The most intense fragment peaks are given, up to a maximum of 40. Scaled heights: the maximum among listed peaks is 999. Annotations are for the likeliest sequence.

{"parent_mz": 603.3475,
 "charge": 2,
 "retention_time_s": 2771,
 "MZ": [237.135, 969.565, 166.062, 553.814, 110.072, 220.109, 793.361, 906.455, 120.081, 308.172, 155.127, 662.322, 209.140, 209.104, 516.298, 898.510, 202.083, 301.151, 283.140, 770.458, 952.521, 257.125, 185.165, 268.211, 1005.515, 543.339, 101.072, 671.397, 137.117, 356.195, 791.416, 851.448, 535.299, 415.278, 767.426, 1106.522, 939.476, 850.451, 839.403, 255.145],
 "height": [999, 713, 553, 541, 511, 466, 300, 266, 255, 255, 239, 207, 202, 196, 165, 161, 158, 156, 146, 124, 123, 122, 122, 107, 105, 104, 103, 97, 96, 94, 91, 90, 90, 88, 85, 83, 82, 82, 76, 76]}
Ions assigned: b2 at 237.135; y8 at 969.565; y9++ at 553.814; immonium H at 110.072; immonium F at 120.081; b3 at 308.172; y1 at 155.127; a2 at 209.140; internal-HA at 209.104; y6 at 770.458; internal-QQ at 257.125; y2 at 268.211; y4 at 543.339; immonium Q at 101.072; y5 at 671.397; y1-H2O at 137.117; internal-QVQ at 356.195; b7 at 791.416; b5 at 535.299; y3 at 415.278
ID: VHAQVQQFLK[Label:13C(6)15N(2)] [almost certain]
PTMs: a heavy SILAC label on K10 | Elemental formula: C49[13C]6H88N14[15N]2O14 | Theoretical neutral mass: 1204.6808 Da | Matched intensity: 59% | Protein: WASH complex subunit 5 (WASHC5, Q12768) | Protein positions: 337-346 | Organism: Homo sapiens | Order not shown by the fragments: none

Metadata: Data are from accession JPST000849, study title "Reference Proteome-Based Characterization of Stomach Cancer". The sample comes from Homo sapiens. Quantitative proteomic characterization of stomach (gastric) cancer cell lines using a SILAC-labelled reference proteome as an internal standard. Several gastric cancer cell lines (SNU-1, SNU-5, SNU-16, MKN-45, MKN-74) were analysed with replicates and peptide fractionation. The peptides come from proteins digested with trypsin. Note that the data were acquired on Q Exactive with HCD fragmentation.